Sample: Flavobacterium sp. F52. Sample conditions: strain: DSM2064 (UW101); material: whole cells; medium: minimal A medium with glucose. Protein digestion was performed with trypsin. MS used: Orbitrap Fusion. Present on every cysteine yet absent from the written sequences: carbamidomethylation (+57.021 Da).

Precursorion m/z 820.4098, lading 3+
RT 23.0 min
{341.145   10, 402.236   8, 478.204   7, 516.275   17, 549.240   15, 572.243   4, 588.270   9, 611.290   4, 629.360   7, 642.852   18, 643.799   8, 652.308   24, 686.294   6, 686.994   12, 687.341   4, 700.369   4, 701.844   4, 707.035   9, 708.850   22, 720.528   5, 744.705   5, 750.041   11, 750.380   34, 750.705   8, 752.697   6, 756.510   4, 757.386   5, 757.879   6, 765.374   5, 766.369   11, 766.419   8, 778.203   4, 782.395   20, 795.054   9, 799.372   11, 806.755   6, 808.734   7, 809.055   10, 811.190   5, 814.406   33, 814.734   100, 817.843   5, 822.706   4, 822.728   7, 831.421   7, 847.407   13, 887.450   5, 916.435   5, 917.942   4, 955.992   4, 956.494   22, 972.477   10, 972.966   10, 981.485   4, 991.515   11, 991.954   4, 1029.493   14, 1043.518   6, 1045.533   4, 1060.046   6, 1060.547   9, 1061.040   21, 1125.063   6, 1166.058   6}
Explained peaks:
402.236 → y4
516.275 → y5 +N
629.360 → y6 +I
766.419 → y7 +H
1043.518 → y9 +NY
642.852 → y11²⁺ +KI
700.369 → y12²⁺ +D
757.386 → y13²⁺ +N
887.450 → y15²⁺ +LF
955.992 → y16²⁺ +H
991.515 → y17²⁺ +A
1060.046 → y18²⁺ +H
707.035 → y18³⁺
750.041 → y19³⁺ +E
782.395 → y20³⁺ +P
341.145 → b3 +NPE
478.204 → b4 +H
549.240 → b5 +A
686.294 → b6 +H
799.372 → b7 +L
588.270 → b10²⁺ +FND
652.308 → b11²⁺ +K
708.850 → b12²⁺ +I
847.407 → b14²⁺ +NY
972.477 → b16²⁺ +HI
1029.493 → b17²⁺ +N
643.799 → b11-NH3²⁺
814.406 → precursor-H2O³⁺
814.734 → precursor-NH3³⁺
1060.547 → y18²⁺+i
1061.040 → y18²⁺+2i
Likeliest peptide: NPEHAHLFNDKINYHINPTGK, 99%
Elemental formula: C110H163N33O32
Error: -2.7 ppm
Explained intensity: 65%
Cleavages seen: 16 of 20
From protein: S-adenosylmethionine synthase (metK, A0AAC9GIJ6)
Order taken from the database: N13-Y14, P18-K21